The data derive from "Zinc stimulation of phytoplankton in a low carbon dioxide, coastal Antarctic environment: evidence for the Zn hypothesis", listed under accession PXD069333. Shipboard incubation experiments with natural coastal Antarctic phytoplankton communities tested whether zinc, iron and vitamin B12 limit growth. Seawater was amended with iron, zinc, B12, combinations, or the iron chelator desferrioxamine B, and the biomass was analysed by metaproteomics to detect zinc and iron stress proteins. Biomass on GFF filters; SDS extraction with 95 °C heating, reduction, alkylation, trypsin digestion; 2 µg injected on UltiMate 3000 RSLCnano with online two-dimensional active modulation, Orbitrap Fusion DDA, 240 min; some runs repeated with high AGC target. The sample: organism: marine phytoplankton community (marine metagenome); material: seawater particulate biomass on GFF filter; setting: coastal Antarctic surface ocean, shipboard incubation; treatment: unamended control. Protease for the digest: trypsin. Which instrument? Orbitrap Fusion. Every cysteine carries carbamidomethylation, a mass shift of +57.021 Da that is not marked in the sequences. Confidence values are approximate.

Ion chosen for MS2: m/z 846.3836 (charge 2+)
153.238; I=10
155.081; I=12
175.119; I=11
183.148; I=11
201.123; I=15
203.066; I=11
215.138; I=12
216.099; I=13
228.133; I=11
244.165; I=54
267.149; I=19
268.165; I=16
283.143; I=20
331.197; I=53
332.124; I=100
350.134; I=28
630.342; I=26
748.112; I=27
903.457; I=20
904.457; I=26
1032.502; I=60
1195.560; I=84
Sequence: DSFFYECLDIASPK
ID confidence: very strong, 99%
Mods: only the fixed ones | Chemical formula: C77H110N16O25S | Error: -1.3 ppm | Share of listed intensity explained: 68% | Backbone bonds with an ion: 8 of 13 | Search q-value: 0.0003 | Stretches of unproven order: D1-S2, C7-L8, D9-A11, P13-K14
Ions assigned:
mz,ion
203.07,b(2)
244.17,y(2)
331.20,y(3)
332.12,b(3)-18
350.13,b(3)
630.34,y(6)
903.46,y(8)
1032.50,y(9)
1195.56,y(10)